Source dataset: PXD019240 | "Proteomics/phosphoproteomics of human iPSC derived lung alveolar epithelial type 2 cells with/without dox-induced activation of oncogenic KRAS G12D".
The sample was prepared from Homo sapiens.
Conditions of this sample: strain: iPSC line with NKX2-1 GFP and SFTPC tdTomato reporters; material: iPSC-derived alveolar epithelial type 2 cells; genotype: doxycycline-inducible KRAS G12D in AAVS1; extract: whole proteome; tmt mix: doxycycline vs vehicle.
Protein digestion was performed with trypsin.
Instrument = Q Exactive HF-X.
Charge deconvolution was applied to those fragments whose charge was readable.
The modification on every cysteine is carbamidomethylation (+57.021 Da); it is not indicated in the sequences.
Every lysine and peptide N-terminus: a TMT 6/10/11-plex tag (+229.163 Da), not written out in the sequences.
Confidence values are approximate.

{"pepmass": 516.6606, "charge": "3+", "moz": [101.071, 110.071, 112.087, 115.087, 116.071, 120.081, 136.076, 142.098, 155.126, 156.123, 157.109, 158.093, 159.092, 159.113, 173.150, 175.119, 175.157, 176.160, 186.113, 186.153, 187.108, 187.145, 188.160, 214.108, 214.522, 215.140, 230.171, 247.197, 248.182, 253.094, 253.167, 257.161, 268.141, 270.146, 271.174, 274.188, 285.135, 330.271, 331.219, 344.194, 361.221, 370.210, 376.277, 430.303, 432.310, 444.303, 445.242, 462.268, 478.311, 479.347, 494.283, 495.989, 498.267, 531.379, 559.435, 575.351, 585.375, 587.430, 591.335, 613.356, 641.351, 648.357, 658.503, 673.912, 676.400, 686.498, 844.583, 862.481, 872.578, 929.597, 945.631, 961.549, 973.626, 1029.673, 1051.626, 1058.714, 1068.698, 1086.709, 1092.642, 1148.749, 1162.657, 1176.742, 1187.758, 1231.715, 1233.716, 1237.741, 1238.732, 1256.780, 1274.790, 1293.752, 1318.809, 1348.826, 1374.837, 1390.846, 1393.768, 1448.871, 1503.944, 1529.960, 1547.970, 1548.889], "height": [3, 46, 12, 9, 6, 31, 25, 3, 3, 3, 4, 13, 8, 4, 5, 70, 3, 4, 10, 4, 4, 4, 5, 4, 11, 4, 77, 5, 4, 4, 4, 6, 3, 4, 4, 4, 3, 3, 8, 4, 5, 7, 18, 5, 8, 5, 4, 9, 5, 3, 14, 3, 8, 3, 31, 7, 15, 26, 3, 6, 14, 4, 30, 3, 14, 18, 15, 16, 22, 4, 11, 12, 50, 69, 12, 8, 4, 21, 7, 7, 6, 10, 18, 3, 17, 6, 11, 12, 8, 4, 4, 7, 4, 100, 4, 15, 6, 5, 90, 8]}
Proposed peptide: KVWTITSVR (confidence 99%)
Modifications: only the fixed ones; Formula: C66[13C]8H124N16[15N]2O17; Calculated monoisotopic mass: 1546.9601 Da; Mass error: -0.1 ppm; Organism: Homo sapiens; Measured neutral mass: 1546.960 Da; Order not shown by the fragments: none
Peak assignments:
y1: 175.119
y2: 274.188
y3: 361.221
y4: 462.268
y5: 575.351
y6: 676.400
y7: 862.481
y8: 961.549
b1: 587.430
b2: 686.498
b3: 872.578
b4: 973.626
b5: 1086.709
b6: 1187.758
b7: 1274.790
y1-H2O: 157.109
y1-NH3: 158.093
y2-NH3: 257.161
y3-NH3: 344.194
y4-NH3: 445.242
b4-H2O²⁺: 478.311
b5-H2O: 1068.698
b6-H2O²⁺: 585.375
b7-H2O: 1256.780
a1: 559.435
a2: 658.503
a3: 844.583
a4: 945.631
a5: 1058.714
precursor: 1547.970
Imm-R-NH3: 112.087
Imm-W: 159.092
cleaved tag: 230.171